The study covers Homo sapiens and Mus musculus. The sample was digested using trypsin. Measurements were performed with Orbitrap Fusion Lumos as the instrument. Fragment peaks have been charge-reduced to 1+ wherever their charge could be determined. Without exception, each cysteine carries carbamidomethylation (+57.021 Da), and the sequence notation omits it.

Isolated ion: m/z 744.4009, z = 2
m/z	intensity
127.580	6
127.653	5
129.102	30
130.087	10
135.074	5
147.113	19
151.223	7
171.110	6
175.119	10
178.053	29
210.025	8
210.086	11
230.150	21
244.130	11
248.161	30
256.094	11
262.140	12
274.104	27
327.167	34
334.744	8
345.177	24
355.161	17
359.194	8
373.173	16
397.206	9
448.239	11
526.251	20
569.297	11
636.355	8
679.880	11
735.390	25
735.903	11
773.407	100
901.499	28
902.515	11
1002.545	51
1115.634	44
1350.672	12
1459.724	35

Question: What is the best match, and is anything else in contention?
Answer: ESGVLTKPVEAETK, probability 99%

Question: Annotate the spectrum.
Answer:
ion	m/z
y(1)	147.11
y(2)	248.16
y(4)	448.24
y(7)	773.41
y(8)	901.50
y(9)	1002.55
y(10)	1115.63
y(12)++	636.36
y(13)++	679.88
b(3)	274.10
b(4)	373.17
y(1)-H2O	129.10
y(1)-NH3	130.09
y(2)-H2O	230.15
y(3)-H2O	359.19
b(3)-H2O	256.09
b(4)-H2O	355.16
b(6)-H2O	569.30
a(4)	345.18
parent-H2O++	735.39
internal-SGV	244.13
internal-PVEA	397.21
internal-PVEAE	526.25